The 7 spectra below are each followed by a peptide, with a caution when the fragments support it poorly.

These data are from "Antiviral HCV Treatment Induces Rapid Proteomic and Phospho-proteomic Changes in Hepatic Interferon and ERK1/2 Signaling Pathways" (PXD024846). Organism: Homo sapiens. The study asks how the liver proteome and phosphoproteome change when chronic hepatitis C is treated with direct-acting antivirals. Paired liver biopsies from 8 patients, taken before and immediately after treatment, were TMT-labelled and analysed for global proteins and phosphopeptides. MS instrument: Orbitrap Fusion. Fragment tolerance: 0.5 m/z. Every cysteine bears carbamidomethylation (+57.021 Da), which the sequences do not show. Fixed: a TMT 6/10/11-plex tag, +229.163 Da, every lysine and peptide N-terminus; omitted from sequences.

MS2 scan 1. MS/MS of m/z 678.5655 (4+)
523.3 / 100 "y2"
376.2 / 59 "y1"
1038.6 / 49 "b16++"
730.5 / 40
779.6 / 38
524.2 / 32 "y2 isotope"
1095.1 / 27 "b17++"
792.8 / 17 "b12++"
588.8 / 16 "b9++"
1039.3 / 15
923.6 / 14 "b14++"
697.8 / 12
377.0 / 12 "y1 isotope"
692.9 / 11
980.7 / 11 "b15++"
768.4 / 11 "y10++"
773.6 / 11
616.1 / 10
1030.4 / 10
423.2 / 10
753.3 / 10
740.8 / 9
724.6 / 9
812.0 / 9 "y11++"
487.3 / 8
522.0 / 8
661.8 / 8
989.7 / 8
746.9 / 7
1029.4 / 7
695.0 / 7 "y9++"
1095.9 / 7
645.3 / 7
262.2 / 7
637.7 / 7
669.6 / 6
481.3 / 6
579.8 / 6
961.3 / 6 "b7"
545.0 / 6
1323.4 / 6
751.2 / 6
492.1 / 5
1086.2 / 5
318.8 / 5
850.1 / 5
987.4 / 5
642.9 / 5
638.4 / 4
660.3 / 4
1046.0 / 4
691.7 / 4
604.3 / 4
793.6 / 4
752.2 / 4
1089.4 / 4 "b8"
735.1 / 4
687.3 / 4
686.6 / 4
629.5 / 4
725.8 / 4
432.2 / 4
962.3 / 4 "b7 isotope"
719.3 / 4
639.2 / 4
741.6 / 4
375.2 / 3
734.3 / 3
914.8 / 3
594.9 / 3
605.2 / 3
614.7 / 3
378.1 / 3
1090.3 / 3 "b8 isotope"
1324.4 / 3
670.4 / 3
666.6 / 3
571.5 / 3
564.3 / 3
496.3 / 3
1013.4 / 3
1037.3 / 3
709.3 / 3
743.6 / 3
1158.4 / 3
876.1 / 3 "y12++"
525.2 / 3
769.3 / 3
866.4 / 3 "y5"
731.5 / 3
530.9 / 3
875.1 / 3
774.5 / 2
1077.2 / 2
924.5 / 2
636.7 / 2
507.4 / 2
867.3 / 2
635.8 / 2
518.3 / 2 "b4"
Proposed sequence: GSGSS[Phospho]FEQSFNFNFDDLFK, fair, 80% or GSGS[Phospho]SFEQSFNFNFDDLFK, speculative, 10% or GS[Phospho]GSSFEQSFNFNFDDLFK, speculative, 5%

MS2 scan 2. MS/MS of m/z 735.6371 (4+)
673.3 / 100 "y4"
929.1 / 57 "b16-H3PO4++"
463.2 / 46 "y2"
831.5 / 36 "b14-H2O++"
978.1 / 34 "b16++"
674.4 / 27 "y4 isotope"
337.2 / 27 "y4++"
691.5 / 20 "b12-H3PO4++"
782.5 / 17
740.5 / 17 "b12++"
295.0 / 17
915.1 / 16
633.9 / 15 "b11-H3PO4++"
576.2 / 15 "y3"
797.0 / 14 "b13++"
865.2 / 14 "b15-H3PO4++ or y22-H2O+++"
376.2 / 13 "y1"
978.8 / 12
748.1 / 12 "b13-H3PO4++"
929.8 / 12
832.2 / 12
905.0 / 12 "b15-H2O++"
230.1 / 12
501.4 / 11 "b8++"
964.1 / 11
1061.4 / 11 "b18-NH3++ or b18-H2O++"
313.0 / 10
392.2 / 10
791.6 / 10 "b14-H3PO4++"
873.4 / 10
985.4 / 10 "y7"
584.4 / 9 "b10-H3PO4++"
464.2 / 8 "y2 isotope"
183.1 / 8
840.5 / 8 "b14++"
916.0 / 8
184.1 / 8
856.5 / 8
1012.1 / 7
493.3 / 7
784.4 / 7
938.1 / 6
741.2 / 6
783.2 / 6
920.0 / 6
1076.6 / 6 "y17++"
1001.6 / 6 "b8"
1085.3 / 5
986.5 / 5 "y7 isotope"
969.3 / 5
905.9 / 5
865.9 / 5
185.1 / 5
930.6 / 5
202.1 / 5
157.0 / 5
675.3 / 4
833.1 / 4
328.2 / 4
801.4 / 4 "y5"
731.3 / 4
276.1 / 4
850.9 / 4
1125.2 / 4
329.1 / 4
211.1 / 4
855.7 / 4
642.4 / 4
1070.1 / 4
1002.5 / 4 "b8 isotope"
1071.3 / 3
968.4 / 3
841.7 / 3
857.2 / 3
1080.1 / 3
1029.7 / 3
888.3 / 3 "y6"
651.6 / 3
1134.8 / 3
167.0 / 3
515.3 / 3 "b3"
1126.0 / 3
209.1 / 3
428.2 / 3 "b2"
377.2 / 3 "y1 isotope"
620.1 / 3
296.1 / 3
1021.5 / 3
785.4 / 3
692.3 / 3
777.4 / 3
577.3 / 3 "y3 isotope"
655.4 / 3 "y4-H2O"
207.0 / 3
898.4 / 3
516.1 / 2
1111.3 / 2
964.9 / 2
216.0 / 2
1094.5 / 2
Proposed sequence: VVSSEGGRPS[Phospho]VDLSFQPSQPLSK, good, 95%
Elemental formula: C120[13C]8H210N31[15N]2O43P
Error: -0.5 ppm

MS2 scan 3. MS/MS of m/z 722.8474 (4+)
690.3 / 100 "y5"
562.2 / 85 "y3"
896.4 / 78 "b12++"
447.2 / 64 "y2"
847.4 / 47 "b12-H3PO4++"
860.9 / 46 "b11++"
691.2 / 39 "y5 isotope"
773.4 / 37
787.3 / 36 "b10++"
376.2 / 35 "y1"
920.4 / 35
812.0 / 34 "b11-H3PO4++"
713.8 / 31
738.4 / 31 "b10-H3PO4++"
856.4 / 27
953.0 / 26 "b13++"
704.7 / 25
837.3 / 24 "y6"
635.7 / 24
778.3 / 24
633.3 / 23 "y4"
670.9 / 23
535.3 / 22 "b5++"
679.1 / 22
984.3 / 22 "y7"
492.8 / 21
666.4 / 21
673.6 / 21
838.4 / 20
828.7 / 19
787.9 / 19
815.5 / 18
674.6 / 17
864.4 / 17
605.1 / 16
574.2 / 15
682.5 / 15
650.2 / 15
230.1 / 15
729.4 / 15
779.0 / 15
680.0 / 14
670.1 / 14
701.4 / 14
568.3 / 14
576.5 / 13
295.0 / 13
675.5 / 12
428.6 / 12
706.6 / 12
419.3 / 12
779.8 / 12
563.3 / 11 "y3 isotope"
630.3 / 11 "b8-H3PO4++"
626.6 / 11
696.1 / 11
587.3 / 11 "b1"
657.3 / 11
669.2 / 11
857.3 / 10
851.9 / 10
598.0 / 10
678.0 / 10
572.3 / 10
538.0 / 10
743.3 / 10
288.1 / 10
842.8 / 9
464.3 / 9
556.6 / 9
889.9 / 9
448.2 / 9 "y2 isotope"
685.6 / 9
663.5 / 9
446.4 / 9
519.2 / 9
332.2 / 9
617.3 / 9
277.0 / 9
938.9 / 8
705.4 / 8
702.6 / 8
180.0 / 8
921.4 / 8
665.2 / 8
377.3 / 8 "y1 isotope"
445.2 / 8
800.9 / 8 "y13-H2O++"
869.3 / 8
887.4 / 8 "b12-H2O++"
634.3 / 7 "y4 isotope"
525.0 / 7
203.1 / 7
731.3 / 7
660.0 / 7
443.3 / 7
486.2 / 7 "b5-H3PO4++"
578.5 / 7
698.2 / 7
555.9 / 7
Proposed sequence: KSS[Phospho]LDSNSSEM[Oxidation]AIM[Oxidation]M[Oxidation]GADAK, fair, 70% or KS[Phospho]SLDSNSSEM[Oxidation]AIM[Oxidation]M[Oxidation]GADAK, speculative, 25%

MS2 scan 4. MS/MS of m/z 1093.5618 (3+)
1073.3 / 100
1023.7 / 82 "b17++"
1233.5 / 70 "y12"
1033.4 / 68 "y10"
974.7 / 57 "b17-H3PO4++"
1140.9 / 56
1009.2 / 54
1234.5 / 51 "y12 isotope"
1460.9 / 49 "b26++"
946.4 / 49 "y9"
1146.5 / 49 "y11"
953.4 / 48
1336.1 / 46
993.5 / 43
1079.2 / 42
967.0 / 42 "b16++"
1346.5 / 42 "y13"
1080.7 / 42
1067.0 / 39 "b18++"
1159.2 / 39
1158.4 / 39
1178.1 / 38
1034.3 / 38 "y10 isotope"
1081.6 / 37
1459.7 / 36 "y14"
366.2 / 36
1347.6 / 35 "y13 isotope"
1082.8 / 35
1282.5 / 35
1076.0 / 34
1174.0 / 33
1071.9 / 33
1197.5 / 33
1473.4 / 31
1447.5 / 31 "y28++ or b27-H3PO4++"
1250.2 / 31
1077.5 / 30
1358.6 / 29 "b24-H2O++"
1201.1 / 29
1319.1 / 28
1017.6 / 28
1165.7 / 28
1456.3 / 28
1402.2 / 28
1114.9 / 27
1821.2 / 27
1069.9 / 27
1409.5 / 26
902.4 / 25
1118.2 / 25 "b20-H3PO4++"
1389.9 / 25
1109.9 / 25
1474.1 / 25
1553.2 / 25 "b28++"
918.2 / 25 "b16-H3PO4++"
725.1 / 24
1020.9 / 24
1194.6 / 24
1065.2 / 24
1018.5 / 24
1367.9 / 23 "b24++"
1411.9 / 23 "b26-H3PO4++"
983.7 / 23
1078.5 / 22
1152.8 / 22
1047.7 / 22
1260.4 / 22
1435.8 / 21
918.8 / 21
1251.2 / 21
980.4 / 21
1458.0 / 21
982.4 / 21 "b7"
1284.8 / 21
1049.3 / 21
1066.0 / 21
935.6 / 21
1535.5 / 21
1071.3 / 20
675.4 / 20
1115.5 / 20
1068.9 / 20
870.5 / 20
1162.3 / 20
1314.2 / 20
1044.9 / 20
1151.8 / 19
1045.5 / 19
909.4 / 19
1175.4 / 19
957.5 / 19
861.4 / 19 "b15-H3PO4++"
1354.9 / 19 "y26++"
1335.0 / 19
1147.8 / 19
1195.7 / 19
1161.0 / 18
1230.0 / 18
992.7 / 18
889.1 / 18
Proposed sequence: RPSLQGNTLGGGVS[Phospho]WLLSLSGSQEADALR, tentative, 40% or RPSLQGNT[Phospho]LGGGVSWLLSLSGSQEADALR, speculative, 35% or RPS[Phospho]LQGNTLGGGVSWLLSLSGSQEADALR, speculative, 20%

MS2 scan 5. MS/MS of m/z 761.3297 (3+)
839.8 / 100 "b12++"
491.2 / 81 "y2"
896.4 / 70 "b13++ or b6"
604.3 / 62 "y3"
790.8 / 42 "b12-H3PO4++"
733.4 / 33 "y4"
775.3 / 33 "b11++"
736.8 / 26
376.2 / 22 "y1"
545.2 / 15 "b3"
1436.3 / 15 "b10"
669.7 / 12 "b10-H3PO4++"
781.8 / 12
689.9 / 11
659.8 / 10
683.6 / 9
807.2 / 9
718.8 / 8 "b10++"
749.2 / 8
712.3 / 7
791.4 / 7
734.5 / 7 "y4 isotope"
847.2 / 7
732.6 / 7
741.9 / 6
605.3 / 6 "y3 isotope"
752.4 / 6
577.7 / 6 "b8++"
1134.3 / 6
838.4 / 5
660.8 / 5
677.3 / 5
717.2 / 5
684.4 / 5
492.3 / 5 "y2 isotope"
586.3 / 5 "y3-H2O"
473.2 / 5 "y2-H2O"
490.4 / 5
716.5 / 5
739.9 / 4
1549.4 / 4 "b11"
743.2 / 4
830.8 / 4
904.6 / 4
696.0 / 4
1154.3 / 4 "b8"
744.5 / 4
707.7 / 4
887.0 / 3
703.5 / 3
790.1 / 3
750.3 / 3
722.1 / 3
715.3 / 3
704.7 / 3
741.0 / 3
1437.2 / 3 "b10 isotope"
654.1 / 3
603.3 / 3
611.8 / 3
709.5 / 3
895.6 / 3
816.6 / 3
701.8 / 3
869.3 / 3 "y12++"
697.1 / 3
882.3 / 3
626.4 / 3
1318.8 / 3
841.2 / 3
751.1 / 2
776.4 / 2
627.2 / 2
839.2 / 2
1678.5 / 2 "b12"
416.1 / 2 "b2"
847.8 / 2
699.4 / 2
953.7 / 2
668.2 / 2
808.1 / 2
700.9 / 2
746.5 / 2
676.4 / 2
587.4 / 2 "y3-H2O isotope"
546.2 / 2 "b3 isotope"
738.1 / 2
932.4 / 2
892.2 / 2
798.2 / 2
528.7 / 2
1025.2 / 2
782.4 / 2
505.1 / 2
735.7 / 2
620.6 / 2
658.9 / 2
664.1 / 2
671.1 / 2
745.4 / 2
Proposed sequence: ADEPSS[Phospho]EES[Phospho]DLEIDK, tentative, 60% or ADEPS[Phospho]SEES[Phospho]DLEIDK, speculative, 35%

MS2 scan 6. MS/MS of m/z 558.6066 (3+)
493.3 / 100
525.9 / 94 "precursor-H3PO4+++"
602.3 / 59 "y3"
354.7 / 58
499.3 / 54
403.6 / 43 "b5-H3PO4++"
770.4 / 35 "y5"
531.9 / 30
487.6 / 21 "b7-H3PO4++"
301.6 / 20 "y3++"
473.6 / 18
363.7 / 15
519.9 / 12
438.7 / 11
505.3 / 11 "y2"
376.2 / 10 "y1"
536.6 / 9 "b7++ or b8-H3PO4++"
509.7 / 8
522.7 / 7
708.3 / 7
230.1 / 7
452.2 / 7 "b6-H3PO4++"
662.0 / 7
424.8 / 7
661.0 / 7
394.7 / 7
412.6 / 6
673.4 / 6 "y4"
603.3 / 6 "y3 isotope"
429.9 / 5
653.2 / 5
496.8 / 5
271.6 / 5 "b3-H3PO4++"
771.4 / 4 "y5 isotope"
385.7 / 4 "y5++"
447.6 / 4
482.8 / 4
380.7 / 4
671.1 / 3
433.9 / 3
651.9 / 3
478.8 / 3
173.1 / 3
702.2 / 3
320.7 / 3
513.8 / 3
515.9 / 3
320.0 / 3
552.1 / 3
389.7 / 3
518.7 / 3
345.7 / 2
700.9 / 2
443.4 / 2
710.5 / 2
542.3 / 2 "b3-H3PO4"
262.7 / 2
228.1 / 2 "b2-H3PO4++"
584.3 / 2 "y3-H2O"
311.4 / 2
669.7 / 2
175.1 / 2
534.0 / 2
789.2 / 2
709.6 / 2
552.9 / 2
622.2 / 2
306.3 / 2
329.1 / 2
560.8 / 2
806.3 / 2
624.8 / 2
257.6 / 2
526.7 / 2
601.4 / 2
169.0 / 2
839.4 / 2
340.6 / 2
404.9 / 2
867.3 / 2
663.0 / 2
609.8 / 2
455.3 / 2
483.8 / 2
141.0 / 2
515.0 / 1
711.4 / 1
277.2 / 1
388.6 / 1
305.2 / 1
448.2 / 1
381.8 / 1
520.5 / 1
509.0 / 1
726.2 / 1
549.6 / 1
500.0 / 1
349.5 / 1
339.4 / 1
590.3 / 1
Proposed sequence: S[Phospho]RSPS[Phospho]PAPEK, tentative, 60% or SRS[Phospho]PS[Phospho]PAPEK, speculative, 35%

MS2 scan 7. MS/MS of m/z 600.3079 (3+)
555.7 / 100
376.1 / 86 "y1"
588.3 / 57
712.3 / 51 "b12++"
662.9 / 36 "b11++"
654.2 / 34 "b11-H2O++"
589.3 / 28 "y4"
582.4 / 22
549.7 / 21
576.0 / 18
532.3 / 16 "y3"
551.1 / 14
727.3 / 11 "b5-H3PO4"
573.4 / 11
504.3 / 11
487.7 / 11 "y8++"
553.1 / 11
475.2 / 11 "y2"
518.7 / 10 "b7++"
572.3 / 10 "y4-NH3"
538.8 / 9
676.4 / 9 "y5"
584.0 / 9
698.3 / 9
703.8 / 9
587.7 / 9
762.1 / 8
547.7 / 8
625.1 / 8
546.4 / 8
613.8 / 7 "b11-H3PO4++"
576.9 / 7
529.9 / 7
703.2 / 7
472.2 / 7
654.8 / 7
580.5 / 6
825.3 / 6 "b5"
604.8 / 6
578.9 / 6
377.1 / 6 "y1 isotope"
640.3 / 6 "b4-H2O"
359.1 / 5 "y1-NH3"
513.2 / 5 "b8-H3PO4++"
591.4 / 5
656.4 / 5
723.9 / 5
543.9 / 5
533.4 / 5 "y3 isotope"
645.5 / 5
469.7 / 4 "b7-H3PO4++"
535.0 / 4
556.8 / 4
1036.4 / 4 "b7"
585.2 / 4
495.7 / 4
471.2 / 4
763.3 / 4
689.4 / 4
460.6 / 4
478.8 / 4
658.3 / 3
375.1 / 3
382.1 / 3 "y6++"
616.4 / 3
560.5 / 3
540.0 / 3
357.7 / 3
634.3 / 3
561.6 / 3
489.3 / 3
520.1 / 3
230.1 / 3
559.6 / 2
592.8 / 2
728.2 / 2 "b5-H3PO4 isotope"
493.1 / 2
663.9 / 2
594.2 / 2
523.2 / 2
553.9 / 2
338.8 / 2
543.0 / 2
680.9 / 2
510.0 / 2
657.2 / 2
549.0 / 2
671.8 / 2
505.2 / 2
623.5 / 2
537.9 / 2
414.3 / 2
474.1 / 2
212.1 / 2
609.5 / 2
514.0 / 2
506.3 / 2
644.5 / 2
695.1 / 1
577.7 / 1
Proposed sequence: LNNSS[Phospho]PNSSGGVK, fair, 75% or LNNS[Phospho]SPNSSGGVK, speculative, 25%